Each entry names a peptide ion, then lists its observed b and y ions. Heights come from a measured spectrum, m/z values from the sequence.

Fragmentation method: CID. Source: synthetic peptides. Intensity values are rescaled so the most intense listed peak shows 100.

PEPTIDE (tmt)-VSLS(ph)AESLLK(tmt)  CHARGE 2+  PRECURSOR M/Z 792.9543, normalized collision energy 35
<pre>
329.239		38.0 (b1)
376.276		62.0 (y1)
416.271		20.0 (b2)
489.360		44.0 (y2)
528.781		1.0 (y7^2)
529.355		26.0 (b3)
585.323		1.0 (y8^2)
602.444		26.0 (y3)
628.839		2.0 (y9^2)
689.476		72.0 (y4)
696.353		4.0 (b4)
767.390		7.0 (b5)
818.518		28.0 (y5)
889.556		100.0 (y6)
896.433		33.0 (b6)
983.465		3.0 (b7)
1056.554		18.0 (y7)
1096.549		3.0 (b8)
1169.638		6.0 (y8)
1209.633		31.0 (b9)
1256.670		19.0 (y9)
</pre>

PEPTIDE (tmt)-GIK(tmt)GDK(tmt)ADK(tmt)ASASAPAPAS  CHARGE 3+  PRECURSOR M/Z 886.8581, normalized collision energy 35
<pre>
274.140		9.5 (y3)
407.781		2.7 (b4^2)
442.230		6.8 (y5)
465.295		8.1 (b5^2)
513.267		4.1 (y6)
600.299		4.1 (y7)
643.924		4.1 (b6^2)
651.349		1.4 (y12^2)
671.336		1.4 (y8)
679.442		4.1 (b7^2)
686.867		6.8 (y13^2)
736.956		60.8 (b8^2)
757.534		8.1 (b3)
758.368		4.1 (y9)
814.555		2.7 (b4)
829.405		8.1 (y10)
865.496		23.0 (y14^2)
915.585		5.4 (b9^2)
929.582		24.3 (b5)
951.103		6.8 (b10^2)
994.619		4.1 (b11^2)
1030.138		13.5 (b12^2)
1073.654		17.6 (b13^2)
1109.172		54.0 (b14^2)
1130.149		2.7 (y17^2)
1157.699		5.4 (b15^2)
1186.663		14.9 (y11)
1193.217		100.0 (b16^2)
1241.744		2.7 (b17^2)
1472.904		5.4 (b8)
1729.985		1.4 (y14)
</pre>

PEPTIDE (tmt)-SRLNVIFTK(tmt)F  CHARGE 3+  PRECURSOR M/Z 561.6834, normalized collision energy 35
<pre>
166.086		3.3 (y1)
237.155		6.5 (b2^2)
293.697		2.2 (b3^2)
317.202		1.1 (b1)
350.719		20.6 (b4^2)
386.234		72.8 (y4^2)
400.253		32.6 (b5^2)
442.776		32.6 (y5^2)
456.795		42.4 (b6^2)
473.303		4.3 (b2)
492.310		9.8 (y6^2)
523.344		38.1 (y2)
530.329		42.4 (b7^2)
549.331		2.2 (y7^2)
580.853		14.1 (b8^2)
624.392		56.5 (y3)
700.430		4.3 (b4)
759.482		9.8 (b9^2)
771.460		100.0 (y4)
799.499		14.1 (b5)
884.544		25.0 (y5)
912.583		15.2 (b6)
983.613		3.3 (y6)
1059.651		6.5 (b7)
1097.656		2.2 (y7)
1160.699		3.3 (b8)
</pre>

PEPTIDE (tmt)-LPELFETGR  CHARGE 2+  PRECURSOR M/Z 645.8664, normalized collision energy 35
<pre>
333.188		15.0 (y3)
343.254		34.0 (b1)
462.231		2.0 (y4)
474.743		1.0 (y8^2)
569.350		12.0 (b3)
609.299		4.0 (y5)
682.434		10.0 (b4)
722.383		14.0 (y6)
829.502		7.0 (b5)
851.426		1.0 (y7)
948.479		100.0 (y8)
958.545		22.0 (b6)
1059.592		3.0 (b7)
1116.614		4.0 (b8)
</pre>

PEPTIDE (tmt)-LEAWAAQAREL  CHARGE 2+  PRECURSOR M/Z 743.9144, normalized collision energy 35
<pre>
343.254		11.0 (b1)
344.193		2.0 (y6^2)
417.246		2.0 (y3)
472.297		19.0 (b2)
488.283		5.0 (y4)
543.334		15.0 (b3)
572.791		2.0 (y10^2)
613.846		36.0 (b9^2)
616.341		7.0 (y5)
678.367		33.0 (b10^2)
687.378		100.0 (y6)
729.413		15.0 (b4)
758.416		13.0 (y7)
800.450		20.0 (b5)
871.488		12.0 (b6)
944.495		14.0 (y8)
999.546		12.0 (b7)
1015.532		24.0 (y9)
1070.583		6.0 (b8)
1144.575		19.0 (y10)
</pre>

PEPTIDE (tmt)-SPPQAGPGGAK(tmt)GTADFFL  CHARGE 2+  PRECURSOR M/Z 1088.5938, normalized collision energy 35
<pre>
317.202		2.0 (b1)
639.366		3.0 (b4)
703.911		6.0 (b11^2)
705.385		1.0 (y12^2)
710.403		6.0 (b5)
713.350		1.0 (y6)
732.422		2.0 (b12^2)
733.896		2.0 (y13^2)
767.425		5.0 (b6)
769.414		1.0 (y14^2)
770.372		1.0 (y7)
782.946		4.0 (b13^2)
818.465		7.0 (b14^2)
833.444		1.0 (y15^2)
864.478		1.0 (b7)
875.978		64.0 (b15^2)
881.970		5.0 (y16^2)
921.499		6.0 (b8)
930.496		100.0 (y17^2)
949.512		14.0 (b16^2)
978.521		4.0 (b9)
1023.046		25.0 (b17^2)
1049.558		5.0 (b10)
1127.630		4.0 (y8)
1198.667		2.0 (y9)
1255.688		2.0 (y10)
1312.710		3.0 (y11)
1406.816		3.0 (b11)
1409.763		8.0 (y12)
1463.837		1.0 (b12)
1466.784		11.0 (y13)
1537.821		6.0 (y14)
1762.932		3.0 (y16)
1859.985		13.0 (y17)
</pre>

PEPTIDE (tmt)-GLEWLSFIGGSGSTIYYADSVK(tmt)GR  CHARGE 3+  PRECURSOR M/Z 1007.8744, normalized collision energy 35
<pre>
388.253		53.3 (y5^2)
400.276		6.7 (b2)
445.766		4.4 (y6^2)
481.285		2.2 (y7^2)
529.318		33.3 (b3)
562.817		6.7 (y8^2)
589.398		6.7 (y3)
644.348		13.3 (y9^2)
688.467		4.4 (y4)
700.890		4.4 (y10^2)
715.398		33.3 (b4)
751.414		11.1 (y11^2)
775.499		37.8 (y5)
794.930		8.9 (y12^2)
823.441		22.2 (y13^2)
828.482		44.4 (b5)
866.957		17.8 (y14^2)
890.526		28.9 (y6)
895.468		24.4 (y15^2)
915.514		35.5 (b6)
923.978		46.7 (y16^2)
961.563		42.2 (y7)
980.521		100.0 (y17^2)
1054.055		17.8 (y18^2)
1062.582		37.8 (b7)
1097.571		60.0 (y19^2)
1124.626		31.1 (y8)
1154.113		24.4 (y20^2)
1175.666		42.2 (b8)
1232.688		13.3 (b9)
1247.152		48.9 (y21^2)
1287.689		42.2 (y9)
1289.709		17.8 (b10)
1311.674		13.3 (y22^2)
1368.216		20.0 (y23^2)
1376.741		8.9 (b11)
1395.741		17.8 (b22^2)
1400.774		17.8 (y10)
1424.252		20.0 (b23^2)
1433.763		100.0 (b12)
1501.821		4.4 (y11)
1520.795		6.7 (b13)
1588.853		4.4 (y12)
1621.842		6.7 (b14)
1645.875		4.4 (y13)
1732.907		4.4 (y14)
1734.926		4.4 (b15)
1846.950		6.7 (y16)
1960.034		4.4 (y17)
</pre>

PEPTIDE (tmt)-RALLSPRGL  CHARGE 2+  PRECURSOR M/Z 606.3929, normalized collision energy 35
<pre>
342.242		1.0 (b4^2)
345.224		4.0 (y3)
385.758		2.0 (b5^2)
386.271		17.0 (b1)
434.284		1.0 (b6^2)
442.277		7.0 (y4)
457.308		3.0 (b2)
512.335		36.0 (b7^2)
529.309		14.0 (y5)
540.846		100.0 (b8^2)
570.393		4.0 (b3)
642.393		5.0 (y6)
683.477		6.0 (b4)
755.477		9.0 (y7)
770.509		9.0 (b5)
826.515		37.0 (y8)
867.561		1.0 (b6)
</pre>

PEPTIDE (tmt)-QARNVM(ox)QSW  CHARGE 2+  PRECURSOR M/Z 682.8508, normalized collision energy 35
<pre>
292.129		6.7 (y2)
350.209		4.4 (b4^2)
358.229		8.9 (b1)
399.743		4.4 (b5^2)
429.266		4.4 (b2)
473.261		6.7 (b6^2)
537.290		26.7 (b7^2)
567.223		20.0 (y4)
580.806		100.0 (b8^2)
585.367		6.7 (b3)
666.292		13.3 (y5)
699.410		4.4 (b4)
798.478		8.9 (b5)
936.436		2.2 (y7)
945.514		6.7 (b6)
1007.473		8.9 (y8)
1073.572		2.2 (b7)
1160.604		2.2 (b8)
</pre>

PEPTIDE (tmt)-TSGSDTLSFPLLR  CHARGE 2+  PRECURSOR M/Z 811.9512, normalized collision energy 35
<pre>
331.218		7.0 (b1)
418.250		4.0 (b2)
475.271		3.0 (b3)
498.340		13.0 (y4)
562.303		5.0 (b4)
645.408		9.0 (y5)
677.330		80.0 (b5)
732.440		13.0 (y6)
778.378		10.0 (b6)
845.524		8.0 (y7)
891.462		13.0 (b7)
946.572		100.0 (y8)
978.494		17.0 (b8)
1061.599		7.0 (y9)
1125.562		22.0 (b9)
1148.631		5.0 (y10)
1205.652		13.0 (y11)
1222.615		1.0 (b10)
1292.684		26.0 (y12)
1335.699		9.0 (b11)
1448.783		12.0 (b12)
</pre>

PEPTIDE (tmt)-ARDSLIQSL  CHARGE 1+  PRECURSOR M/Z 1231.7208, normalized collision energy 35
<pre>
457.308		27.1 (b2)
572.335		100.0 (b3)
573.361		16.1 (y5)
659.367		14.8 (b4)
660.393		7.4 (y6)
772.451		21.0 (b5)
885.536		43.2 (b6)
931.521		17.3 (y8)
1013.594		62.9 (b7)
1100.626		85.2 (b8)
</pre>

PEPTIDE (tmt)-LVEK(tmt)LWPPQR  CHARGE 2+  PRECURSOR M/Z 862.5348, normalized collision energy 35
<pre>
303.178		2.0 (y2)
342.185		5.0 (y5^2)
343.254		14.0 (b1)
400.230		4.0 (y3)
442.323		9.0 (b2)
497.283		81.0 (y4)
521.357		8.0 (b5^2)
571.365		16.0 (b3)
577.356		32.0 (y7^2)
614.397		14.0 (b6^2)
641.877		6.0 (y8^2)
662.923		4.0 (b7^2)
683.362		25.0 (y5)
691.411		9.0 (y9^2)
775.479		10.0 (b9^2)
796.446		22.0 (y6)
928.623		22.0 (b4)
1041.707		45.0 (b5)
1153.704		22.0 (y7)
1227.786		100.0 (b6)
1282.747		12.0 (y8)
1324.839		3.0 (b7)
1381.815		18.0 (y9)
1549.951		10.0 (b9)
</pre>